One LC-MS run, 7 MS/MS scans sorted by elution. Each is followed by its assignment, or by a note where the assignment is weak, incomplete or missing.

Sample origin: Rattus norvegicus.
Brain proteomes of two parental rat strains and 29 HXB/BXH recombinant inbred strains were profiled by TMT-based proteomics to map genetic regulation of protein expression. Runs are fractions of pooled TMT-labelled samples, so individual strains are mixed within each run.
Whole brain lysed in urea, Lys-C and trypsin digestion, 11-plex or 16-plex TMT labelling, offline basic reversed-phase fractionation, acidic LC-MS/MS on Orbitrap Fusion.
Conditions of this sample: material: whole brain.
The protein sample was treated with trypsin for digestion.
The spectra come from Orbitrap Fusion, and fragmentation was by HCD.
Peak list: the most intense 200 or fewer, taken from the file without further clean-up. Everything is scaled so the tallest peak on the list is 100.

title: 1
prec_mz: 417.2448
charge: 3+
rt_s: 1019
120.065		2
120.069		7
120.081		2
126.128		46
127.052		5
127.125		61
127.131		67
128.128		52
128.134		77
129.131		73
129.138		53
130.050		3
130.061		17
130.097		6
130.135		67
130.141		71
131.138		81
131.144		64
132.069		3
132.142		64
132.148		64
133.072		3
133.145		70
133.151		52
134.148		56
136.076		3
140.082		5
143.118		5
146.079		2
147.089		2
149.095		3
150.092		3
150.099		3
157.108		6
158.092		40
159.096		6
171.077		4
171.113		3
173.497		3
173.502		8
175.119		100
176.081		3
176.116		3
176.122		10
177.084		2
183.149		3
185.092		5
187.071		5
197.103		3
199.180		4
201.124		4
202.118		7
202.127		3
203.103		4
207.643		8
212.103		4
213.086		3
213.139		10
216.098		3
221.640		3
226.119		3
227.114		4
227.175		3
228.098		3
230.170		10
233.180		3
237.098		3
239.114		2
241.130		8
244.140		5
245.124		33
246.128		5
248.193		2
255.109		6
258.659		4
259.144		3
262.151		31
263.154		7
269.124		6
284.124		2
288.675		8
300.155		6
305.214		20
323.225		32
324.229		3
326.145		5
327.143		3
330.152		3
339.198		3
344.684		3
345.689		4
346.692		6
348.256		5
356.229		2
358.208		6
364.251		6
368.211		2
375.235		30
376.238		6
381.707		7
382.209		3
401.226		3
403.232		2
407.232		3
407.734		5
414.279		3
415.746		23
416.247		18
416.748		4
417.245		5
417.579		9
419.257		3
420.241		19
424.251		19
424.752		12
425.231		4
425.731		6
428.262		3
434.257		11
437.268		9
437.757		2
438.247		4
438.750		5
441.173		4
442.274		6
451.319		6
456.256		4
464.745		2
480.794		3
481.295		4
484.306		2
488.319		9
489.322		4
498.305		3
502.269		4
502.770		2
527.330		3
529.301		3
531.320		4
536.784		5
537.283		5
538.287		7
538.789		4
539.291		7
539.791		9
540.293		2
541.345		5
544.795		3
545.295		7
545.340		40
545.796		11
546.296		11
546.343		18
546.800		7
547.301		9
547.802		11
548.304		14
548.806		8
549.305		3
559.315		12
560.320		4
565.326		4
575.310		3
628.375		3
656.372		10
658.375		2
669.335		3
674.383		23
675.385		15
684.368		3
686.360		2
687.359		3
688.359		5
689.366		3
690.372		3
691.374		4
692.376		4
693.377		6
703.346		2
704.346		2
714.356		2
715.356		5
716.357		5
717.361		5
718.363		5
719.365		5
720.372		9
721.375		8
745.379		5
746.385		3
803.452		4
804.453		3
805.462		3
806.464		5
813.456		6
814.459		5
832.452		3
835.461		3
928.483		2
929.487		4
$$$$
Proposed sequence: [TMTpro]-DREGLISR
Estimated confidence: 98%
Elemental formula: C46[13C]7H93N15[15N]2O17
Cleavages seen: 7 of 7
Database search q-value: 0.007
Protein match: RAS guanyl-releasing protein 1 (Rasgrp1, Q9R1K8)
Position in protein: 512-519
Protein's organism: Rattus norvegicus
Precursor neutral mass: 1248.713 Da
Peaks accounted for: 175.119 [y1]; 131.138 [reporter ion]; 128.134 [reporter ion]; 129.131 [reporter ion]; 130.141 [reporter ion]; 133.145 [reporter ion]; 127.131 [reporter ion]; 130.135 [reporter ion]; 132.142 [reporter ion]; 131.144 [reporter ion]; 132.148 [reporter ion]; 127.125 [reporter ion]; 134.148 [reporter ion]; 129.138 [reporter ion]; 128.128 [reporter ion]; 133.151 [reporter ion]; 126.128 [reporter ion]; 158.092 [y1-NH3]; 545.340 [y5]; 245.124 [y2-NH3]; 262.151 [y2]; 375.235 [y3]; 674.383 [y6]; 305.214 [whole tag]; 420.241 [b1]; 546.343 [y5 isotope]; 675.385 [y6 isotope]; 559.315 [b2-NH3]; 656.372 [y6-H2O]; 176.122 [y1 isotope]; 488.319 [y4]; 288.675 [b2^2+]; 381.707 [b4^2+]; 263.154 [y2 isotope]; 300.155 [int EGL]; 358.208 [y3-NH3]; 813.456 [y7-NH3]; 157.108 [y1-H2O]; 376.238 [y3 isotope]; 159.096 [y1-NH3 isotope]; 814.459 [y7-NH3 isotope]; 187.071 [int EG]; 246.128 [y2-NH3 isotope]; 244.140 [y2-H2O]; 417.245 [p^3+]; 745.379 [b4-NH3]; 688.359 [b3-NH3]; 143.118 [int GL-CO]; 201.124 [int IS]; 489.322 [y4 isotope]; 438.247 [b5^2+]; 456.256 [int REGL]; 560.320 [b2-NH3 isotope]; 199.180 [int LI-CO]; 689.366 [b3-NH3 isotope]; 407.232 [y7-NH3^2+]; 344.684 [b3-NH3^2+]; 527.330 [y5-H2O]; 227.175 [int LI]; 382.209 [b4^2+ isotope]; 529.301 [b7-H2O^2+]; 746.385 [b4-NH3 isotope]; 171.113 [int GL]

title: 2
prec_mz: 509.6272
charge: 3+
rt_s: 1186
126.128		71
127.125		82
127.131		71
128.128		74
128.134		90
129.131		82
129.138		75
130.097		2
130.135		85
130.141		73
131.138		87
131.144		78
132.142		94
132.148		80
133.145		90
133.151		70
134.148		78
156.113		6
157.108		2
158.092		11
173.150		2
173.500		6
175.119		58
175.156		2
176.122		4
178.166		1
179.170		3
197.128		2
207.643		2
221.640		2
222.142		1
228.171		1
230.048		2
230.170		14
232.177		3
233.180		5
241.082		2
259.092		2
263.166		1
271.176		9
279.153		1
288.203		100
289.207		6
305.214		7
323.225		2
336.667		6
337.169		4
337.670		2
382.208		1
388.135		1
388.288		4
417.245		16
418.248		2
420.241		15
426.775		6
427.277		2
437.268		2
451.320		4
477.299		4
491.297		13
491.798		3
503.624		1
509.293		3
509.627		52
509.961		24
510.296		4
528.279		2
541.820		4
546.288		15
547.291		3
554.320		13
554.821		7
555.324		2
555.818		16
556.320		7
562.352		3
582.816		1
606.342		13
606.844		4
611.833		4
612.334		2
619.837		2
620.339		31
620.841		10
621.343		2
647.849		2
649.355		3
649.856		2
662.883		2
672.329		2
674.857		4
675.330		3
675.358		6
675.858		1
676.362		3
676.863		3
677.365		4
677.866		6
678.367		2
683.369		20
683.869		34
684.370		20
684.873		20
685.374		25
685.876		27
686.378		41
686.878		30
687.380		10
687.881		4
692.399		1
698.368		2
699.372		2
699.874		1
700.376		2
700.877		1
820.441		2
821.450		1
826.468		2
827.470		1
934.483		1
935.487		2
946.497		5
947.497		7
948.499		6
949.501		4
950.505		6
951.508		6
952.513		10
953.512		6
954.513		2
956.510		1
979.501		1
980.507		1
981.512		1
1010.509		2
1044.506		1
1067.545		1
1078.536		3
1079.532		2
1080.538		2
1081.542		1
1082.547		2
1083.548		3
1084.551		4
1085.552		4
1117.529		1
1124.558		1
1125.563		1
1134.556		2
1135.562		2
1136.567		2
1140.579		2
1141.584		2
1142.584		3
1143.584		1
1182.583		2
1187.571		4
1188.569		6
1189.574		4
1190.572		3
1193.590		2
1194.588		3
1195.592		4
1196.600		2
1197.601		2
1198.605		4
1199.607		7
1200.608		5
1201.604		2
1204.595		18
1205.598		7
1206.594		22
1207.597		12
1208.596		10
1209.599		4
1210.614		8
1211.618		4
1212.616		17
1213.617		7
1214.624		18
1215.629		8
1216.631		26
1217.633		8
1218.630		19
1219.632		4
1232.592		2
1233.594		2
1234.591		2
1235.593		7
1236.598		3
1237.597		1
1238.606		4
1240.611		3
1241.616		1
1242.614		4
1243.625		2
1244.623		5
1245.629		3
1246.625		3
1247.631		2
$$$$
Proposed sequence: [TMTpro]-DK[TMTpro]EEEIR
Estimated confidence: 95%
Elemental formula: C53[13C]14H113N13[15N]4O22
Cleavages seen: 6 of 6
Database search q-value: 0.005
Precursor neutral mass: 1525.860 Da
Peaks accounted for: 288.203 [y2]; 132.142 [reporter ion]; 133.145 [reporter ion]; 128.134 [reporter ion]; 131.138 [reporter ion]; 130.135 [reporter ion]; 129.131 [reporter ion]; 127.125 [reporter ion]; 132.148 [reporter ion]; 131.144 [reporter ion]; 134.148 [reporter ion]; 129.138 [reporter ion]; 128.128 [reporter ion]; 130.141 [reporter ion]; 127.131 [reporter ion]; 126.128 [reporter ion]; 133.151 [reporter ion]; 175.119 [y1]; 509.627 [p^3+]; 620.339 [b5^2+]; 509.961 [p^3+ isotope]; 555.818 [b4^2+]; 417.245 [y3]; 546.288 [y4]; 420.241 [b1]; 554.320 [y6^2+]; 491.297 [b3^2+]; 158.092 [y1-NH3]; 620.841 [b5^2+ isotope]; 271.176 [y2-NH3]; 305.214 [whole tag]; 556.320 [b4^2+ isotope]; 554.821 [y6^2+ isotope]; 289.207 [y2 isotope]; 426.775 [b2^2+]; 510.296 [p^3+ 2nd isotope]; 176.122 [y1 isotope]; 491.798 [b3^2+ isotope]; 547.291 [y4 isotope]; 675.330 [y5]; 418.248 [y3 isotope]; 820.441 [int K[TMTpro]EEE]; 555.324 [y6^2+ 2nd isotope]; 157.108 [y1-H2O]; 528.279 [y4-H2O]; 427.277 [b2^2+ isotope]; 621.343 [b5^2+ 2nd isotope]; 821.450 [int K[TMTpro]EEE isotope]; 503.624 [p-H2O^3+]; 388.135 [int EEE]

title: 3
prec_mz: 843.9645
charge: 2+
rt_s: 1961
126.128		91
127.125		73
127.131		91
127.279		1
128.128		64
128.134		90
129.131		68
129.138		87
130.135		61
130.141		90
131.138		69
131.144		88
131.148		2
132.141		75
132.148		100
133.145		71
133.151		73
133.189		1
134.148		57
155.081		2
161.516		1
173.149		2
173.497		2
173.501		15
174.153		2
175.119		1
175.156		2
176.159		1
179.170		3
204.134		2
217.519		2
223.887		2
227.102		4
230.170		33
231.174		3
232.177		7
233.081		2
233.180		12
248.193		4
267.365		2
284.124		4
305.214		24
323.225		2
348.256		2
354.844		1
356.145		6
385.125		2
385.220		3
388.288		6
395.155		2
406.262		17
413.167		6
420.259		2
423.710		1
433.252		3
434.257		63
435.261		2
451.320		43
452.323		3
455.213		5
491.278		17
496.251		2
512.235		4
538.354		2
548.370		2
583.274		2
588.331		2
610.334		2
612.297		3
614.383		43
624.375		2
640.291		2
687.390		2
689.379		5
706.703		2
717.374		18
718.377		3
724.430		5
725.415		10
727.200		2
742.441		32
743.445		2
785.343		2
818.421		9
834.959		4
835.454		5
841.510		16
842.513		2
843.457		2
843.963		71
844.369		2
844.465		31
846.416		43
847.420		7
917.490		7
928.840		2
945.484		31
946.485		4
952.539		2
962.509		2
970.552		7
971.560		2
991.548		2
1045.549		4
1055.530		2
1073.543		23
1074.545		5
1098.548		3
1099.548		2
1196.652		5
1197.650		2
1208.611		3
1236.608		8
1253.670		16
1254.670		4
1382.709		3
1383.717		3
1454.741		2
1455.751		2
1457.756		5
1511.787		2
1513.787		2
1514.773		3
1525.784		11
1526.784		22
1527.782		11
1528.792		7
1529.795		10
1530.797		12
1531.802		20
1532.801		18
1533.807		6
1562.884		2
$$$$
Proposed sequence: [TMTpro]-EGPEEVQYK[TMTpro]
Estimated confidence: 99%
Elemental formula: C63[13C]14H121N13[15N]4O24
Cleavages seen: 8 of 8
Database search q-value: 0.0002
Precursor neutral mass: 1685.914 Da
Peaks accounted for: 132.148 [reporter ion]; 127.131 [reporter ion]; 126.128 [reporter ion]; 130.141 [reporter ion]; 128.134 [reporter ion]; 131.144 [reporter ion]; 129.138 [reporter ion]; 132.141 [reporter ion]; 133.151 [reporter ion]; 127.125 [reporter ion]; 843.963 [p^2+]; 133.145 [reporter ion]; 131.138 [reporter ion]; 129.131 [reporter ion]; 128.128 [reporter ion]; 434.257 [b1]; 130.135 [reporter ion]; 134.148 [reporter ion]; 846.416 [b5]; 614.383 [y2]; 451.320 [y1]; 742.441 [y3]; 844.465 [p^2+ isotope]; 945.484 [b6]; 305.214 [whole tag]; 1073.543 [b7]; 717.374 [b4]; 406.262 [a1]; 491.278 [b2]; 841.510 [y4]; 1253.670 [y8]; 725.415 [y3-NH3]; 818.421 [a5]; 1236.608 [b8]; 970.552 [y5]; 847.420 [b5 isotope]; 917.490 [a6]; 356.145 [int PEE]; 413.167 [int GPEE]; 689.379 [a4]; 724.430 [y3-H2O]; 1074.545 [b7 isotope]; 1196.652 [y7]; 835.454 [p-NH3^2+]; 455.213 [int PEEV]; 227.102 [int PE]; 946.485 [b6 isotope]; 834.959 [p-H2O^2+]; 1254.670 [y8 isotope]; 1045.549 [a7]; 284.124 [int GPE]; 718.377 [b4 isotope]; 452.323 [y1 isotope]; 1208.611 [a8]; 743.445 [y3 isotope]; 1055.530 [b7-H2O]; 588.331 [b3]; 1197.650 [y7 isotope]; 131.148 [reporter ion]; 435.261 [b1 isotope]; 155.081 [int GP]; 842.513 [y4 isotope]; 952.539 [y5-H2O]; 583.274 [int PEEVQ]; 971.560 [y5 isotope]

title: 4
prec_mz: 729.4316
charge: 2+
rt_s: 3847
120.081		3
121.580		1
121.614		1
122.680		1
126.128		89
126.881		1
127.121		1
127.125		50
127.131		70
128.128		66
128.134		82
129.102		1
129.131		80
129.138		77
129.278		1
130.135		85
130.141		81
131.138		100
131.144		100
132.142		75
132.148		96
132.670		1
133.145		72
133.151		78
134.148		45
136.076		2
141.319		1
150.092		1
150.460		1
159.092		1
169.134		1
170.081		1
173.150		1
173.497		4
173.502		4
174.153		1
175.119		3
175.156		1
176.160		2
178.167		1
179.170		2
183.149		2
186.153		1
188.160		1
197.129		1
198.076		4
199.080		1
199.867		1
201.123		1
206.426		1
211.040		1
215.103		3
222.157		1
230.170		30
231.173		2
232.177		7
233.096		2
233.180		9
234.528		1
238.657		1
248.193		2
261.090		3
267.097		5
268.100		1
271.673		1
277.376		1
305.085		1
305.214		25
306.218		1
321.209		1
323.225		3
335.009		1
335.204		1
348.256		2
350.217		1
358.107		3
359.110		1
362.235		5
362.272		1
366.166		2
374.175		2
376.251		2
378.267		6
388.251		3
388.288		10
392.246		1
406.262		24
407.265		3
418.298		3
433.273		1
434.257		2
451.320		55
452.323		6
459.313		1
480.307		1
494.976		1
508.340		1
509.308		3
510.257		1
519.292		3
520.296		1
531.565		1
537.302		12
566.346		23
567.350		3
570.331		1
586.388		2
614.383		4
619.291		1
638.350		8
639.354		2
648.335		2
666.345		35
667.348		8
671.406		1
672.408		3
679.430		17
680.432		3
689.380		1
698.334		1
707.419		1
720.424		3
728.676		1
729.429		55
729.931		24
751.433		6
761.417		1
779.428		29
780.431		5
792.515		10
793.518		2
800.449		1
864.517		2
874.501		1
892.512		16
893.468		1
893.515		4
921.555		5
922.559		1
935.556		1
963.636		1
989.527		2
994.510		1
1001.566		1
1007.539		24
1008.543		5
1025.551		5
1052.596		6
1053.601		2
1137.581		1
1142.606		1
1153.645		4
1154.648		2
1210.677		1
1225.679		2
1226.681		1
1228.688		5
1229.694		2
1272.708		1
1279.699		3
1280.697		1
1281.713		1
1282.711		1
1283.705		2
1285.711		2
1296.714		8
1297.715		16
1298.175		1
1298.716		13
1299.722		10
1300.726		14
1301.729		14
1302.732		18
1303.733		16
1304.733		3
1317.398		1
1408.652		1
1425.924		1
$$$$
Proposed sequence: [TMTpro]-TMELLDK[TMTpro]
Estimated confidence: 95%
Elemental formula: C52[13C]14H114N10[15N]4O19S
Cleavages seen: 6 of 6
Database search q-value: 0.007
Protein match: Na(+)/citrate cotransporter (Slc13a5, Q8CJ44)
Position in protein: 172-178
Protein's organism: Rattus norvegicus
Precursor neutral mass: 1456.849 Da
Peaks accounted for: 131.144 [reporter ion]; 131.138 [reporter ion]; 132.148 [reporter ion]; 126.128 [reporter ion]; 130.135 [reporter ion]; 128.134 [reporter ion]; 130.141 [reporter ion]; 129.131 [reporter ion]; 133.151 [reporter ion]; 129.138 [reporter ion]; 132.142 [reporter ion]; 133.145 [reporter ion]; 127.131 [reporter ion]; 128.128 [reporter ion]; 451.320 [y1]; 729.429 [p^2+]; 127.125 [reporter ion]; 134.148 [reporter ion]; 666.345 [b3]; 779.428 [b4]; 305.214 [whole tag]; 1007.539 [b6]; 406.262 [b1]; 729.931 [p^2+ isotope]; 566.346 [y2]; 679.430 [y3]; 892.512 [b5]; 537.302 [b2]; 792.515 [y4]; 667.348 [b3 isotope]; 638.350 [a3]; 452.323 [y1 isotope]; 378.267 [a1]; 751.433 [a4]; 1052.596 [y6]; 1008.543 [b6 isotope]; 780.431 [b4 isotope]; 921.555 [y5]; 893.515 [b5 isotope]; 720.424 [p-H2O^2+]; 509.308 [a2]; 407.265 [b1 isotope]; 519.292 [b2-H2O]; 261.090 [int ME]; 680.432 [y3 isotope]; 567.350 [y2 isotope]; 388.251 [y4-NH3^2+]; 374.175 [int MEL]; 864.517 [a5]; 989.527 [b6-H2O]; 639.354 [a3 isotope]; 1053.601 [y6 isotope]; 233.096 [int ME-CO]; 793.518 [y4 isotope]; 648.335 [b3-H2O]; 874.501 [b5-H2O]; 922.559 [y5 isotope]; 761.417 [b4-H2O]; 306.218 [whole tag isotope]; 127.121 [reporter ion]; 520.296 [b2-H2O isotope]

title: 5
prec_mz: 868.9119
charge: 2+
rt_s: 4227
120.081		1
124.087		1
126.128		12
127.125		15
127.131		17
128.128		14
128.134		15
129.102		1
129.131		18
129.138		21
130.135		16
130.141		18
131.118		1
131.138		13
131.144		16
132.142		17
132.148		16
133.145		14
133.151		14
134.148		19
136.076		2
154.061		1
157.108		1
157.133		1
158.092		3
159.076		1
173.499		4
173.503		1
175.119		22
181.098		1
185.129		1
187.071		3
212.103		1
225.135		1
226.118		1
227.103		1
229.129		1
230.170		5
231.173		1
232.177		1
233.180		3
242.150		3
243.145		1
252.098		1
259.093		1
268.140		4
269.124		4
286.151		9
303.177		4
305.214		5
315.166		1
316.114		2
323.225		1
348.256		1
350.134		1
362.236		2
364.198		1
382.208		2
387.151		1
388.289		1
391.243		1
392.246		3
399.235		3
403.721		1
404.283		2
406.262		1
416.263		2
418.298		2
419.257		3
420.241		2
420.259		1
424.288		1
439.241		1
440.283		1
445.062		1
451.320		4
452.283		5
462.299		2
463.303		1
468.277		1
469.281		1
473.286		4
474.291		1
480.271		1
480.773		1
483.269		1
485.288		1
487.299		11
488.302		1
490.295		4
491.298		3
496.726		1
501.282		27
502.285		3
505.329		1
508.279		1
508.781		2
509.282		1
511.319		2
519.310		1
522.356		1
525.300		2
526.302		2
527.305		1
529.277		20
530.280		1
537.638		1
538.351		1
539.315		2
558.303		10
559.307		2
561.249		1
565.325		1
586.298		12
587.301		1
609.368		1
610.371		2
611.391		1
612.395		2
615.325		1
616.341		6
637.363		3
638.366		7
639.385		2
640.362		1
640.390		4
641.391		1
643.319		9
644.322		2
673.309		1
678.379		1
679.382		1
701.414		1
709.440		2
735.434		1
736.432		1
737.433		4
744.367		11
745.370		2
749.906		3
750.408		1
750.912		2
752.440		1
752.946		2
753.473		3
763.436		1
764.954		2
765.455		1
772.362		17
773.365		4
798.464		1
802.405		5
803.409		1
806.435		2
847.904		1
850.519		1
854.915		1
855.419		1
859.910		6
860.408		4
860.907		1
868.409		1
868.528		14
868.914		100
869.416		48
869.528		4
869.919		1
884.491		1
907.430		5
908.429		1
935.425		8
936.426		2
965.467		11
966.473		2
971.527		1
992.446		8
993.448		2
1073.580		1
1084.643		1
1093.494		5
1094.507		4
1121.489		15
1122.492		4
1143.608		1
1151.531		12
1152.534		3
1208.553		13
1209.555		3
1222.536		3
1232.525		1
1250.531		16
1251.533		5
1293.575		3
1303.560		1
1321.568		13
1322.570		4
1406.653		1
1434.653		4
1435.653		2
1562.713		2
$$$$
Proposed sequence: unassigned
Precursor neutral mass: 1735.809 Da

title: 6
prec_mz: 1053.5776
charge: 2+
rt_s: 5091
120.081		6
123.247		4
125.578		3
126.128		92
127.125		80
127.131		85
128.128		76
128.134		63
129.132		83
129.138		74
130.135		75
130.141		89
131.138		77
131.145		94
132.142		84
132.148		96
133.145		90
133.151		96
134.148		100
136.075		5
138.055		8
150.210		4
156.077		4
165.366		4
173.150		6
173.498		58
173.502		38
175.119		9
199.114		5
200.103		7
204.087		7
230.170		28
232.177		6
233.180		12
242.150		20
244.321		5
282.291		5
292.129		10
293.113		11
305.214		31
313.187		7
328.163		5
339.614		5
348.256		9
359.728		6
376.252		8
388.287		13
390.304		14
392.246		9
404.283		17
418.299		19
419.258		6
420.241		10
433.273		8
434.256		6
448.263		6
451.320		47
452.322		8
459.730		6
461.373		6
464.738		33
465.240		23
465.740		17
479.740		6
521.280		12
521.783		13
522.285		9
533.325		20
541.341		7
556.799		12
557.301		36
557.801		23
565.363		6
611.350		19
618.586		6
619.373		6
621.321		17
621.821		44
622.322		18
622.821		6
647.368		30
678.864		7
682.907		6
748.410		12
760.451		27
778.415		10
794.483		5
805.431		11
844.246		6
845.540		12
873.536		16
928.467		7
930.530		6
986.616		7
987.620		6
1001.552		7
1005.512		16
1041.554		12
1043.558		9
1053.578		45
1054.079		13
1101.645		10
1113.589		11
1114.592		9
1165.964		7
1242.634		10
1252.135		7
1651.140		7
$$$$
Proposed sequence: [TMTpro]-LDNILLDAEGHC[Carbamidomethyl]K[TMTpro]
Estimated confidence: 99%
Elemental formula: C79[13C]14H154N20[15N]4O28S
Cleavages seen: 11 of 12
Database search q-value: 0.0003
Precursor neutral mass: 2105.141 Da
Peaks accounted for: 134.148 [reporter ion]; 133.151 [reporter ion]; 132.148 [reporter ion]; 131.145 [reporter ion]; 126.128 [reporter ion]; 133.145 [reporter ion]; 130.141 [reporter ion]; 127.131 [reporter ion]; 132.142 [reporter ion]; 129.132 [reporter ion]; 127.125 [reporter ion]; 131.138 [reporter ion]; 128.128 [reporter ion]; 130.135 [reporter ion]; 129.138 [reporter ion]; 128.134 [reporter ion]; 451.320 [y1]; 1053.578 [p^2+]; 305.214 [whole tag]; 647.368 [b3]; 760.451 [b4]; 533.325 [b2]; 611.350 [y2]; 418.299 [b1]; 1005.512 [y6]; 873.536 [b5]; 390.304 [a1]; 1054.079 [p^2+ isotope]; 748.410 [y3]; 845.540 [a5]; 805.431 [y4]; 1101.645 [b7]; 778.415 [y11-H2O^2+]; 452.322 [y1 isotope]; 986.616 [b6]; 987.620 [b6 isotope]; 619.373 [a3]

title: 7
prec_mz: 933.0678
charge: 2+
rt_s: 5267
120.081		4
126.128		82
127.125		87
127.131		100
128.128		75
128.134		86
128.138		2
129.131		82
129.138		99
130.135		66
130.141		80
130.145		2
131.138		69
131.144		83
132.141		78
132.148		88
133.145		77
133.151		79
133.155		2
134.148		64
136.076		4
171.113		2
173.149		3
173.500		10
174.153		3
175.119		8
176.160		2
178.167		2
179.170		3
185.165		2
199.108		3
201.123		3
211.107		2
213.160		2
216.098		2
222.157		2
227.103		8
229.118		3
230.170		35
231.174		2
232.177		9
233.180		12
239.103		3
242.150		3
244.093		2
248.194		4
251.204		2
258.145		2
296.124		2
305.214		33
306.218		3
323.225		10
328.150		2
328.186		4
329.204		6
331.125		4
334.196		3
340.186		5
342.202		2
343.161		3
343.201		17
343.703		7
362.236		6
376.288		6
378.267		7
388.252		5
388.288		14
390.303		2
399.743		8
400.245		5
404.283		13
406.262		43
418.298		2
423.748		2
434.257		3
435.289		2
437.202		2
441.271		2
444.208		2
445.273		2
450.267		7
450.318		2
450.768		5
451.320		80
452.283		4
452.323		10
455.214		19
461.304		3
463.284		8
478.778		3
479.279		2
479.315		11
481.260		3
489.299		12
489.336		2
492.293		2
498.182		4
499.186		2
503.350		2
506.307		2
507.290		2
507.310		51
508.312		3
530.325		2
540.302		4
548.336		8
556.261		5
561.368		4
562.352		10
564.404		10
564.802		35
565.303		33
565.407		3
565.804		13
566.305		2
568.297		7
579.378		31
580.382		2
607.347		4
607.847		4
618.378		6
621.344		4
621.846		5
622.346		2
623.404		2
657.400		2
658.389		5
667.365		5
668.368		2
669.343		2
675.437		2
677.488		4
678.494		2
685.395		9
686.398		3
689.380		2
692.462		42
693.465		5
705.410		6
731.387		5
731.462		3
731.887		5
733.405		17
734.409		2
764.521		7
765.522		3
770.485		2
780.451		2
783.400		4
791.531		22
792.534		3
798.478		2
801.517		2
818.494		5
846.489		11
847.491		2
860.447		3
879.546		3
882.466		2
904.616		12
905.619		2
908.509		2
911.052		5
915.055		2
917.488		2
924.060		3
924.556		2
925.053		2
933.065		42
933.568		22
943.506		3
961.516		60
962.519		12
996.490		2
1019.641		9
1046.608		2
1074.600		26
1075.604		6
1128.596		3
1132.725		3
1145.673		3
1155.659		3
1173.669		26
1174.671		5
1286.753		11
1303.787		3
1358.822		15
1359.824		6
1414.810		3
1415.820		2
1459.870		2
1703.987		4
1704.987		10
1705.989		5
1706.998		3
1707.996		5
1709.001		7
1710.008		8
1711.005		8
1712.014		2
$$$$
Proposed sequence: [TMTpro]-TTPELDIVLQK[TMTpro]
Estimated confidence: 99%
Elemental formula: C72[13C]14H147N15[15N]4O25
Cleavages seen: 9 of 10
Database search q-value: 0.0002
Precursor neutral mass: 1864.121 Da
Peaks accounted for: 127.131 [reporter ion]; 129.138 [reporter ion]; 132.148 [reporter ion]; 127.125 [reporter ion]; 128.134 [reporter ion]; 131.144 [reporter ion]; 129.131 [reporter ion]; 126.128 [reporter ion]; 451.320 [y1]; 130.141 [reporter ion]; 133.151 [reporter ion]; 132.141 [reporter ion]; 133.145 [reporter ion]; 128.128 [reporter ion]; 131.138 [reporter ion]; 130.135 [reporter ion]; 134.148 [reporter ion]; 961.516 [b6]; 507.310 [b2]; 406.262 [b1]; 692.462 [y3]; 933.065 [p^2+]; 305.214 [whole tag]; 579.378 [y2]; 1173.669 [b8]; 1074.600 [b7]; 933.568 [p^2+ isotope]; 791.531 [y4]; 455.214 [int PELD]; 733.405 [b4]; 1358.822 [y9]; 904.616 [y5]; 962.519 [b6 isotope]; 489.299 [b2-H2O]; 479.315 [a2]; 1286.753 [b9]; 846.489 [b5]; 452.323 [y1 isotope]; 562.352 [y2-NH3]; 1019.641 [y6]; 227.103 [int PE]; 378.267 [a1]; 568.297 [int PELDI]; 1075.604 [b7 isotope]; 1359.824 [y9 isotope]; 705.410 [a4]; 693.465 [y3 isotope]; 1174.671 [b8 isotope]; 667.365 [int PELDIV]; 340.186 [int PEL]; 818.494 [a5]; 561.368 [y2-H2O]; 328.186 [int DIV]; 924.060 [p-H2O^2+]; 792.534 [y4 isotope]; 1132.725 [y7]; 1414.810 [b10]; 229.118 [int LD]; 508.312 [b2 isotope]; 242.150 [int LQ]; 199.108 [int TP]; 1145.673 [a8]; 1155.659 [b8-H2O]; 201.123 [int LD-CO]; 943.506 [b6-H2O]; 306.218 [whole tag isotope]; 133.155 [reporter ion]; 128.138 [reporter ion]; 580.382 [y2 isotope]; 925.053 [p-H2O^2+ 2nd isotope]; 924.556 [p-H2O^2+ isotope]; 441.271 [int LDIV]; 342.202 [int LDI]; 675.437 [y3-NH3]; 185.165 [int IV-CO]; 1046.608 [a7]; 213.160 [int IV]; 1415.820 [b10 isotope]; 1459.870 [y10]; 734.409 [b4 isotope]; 328.150 [int TPE]; 847.491 [b5 isotope]; 905.619 [y5 isotope]; 130.145 [reporter ion]; 171.113 [int TP-CO]; 668.368 [int PELDIV isotope]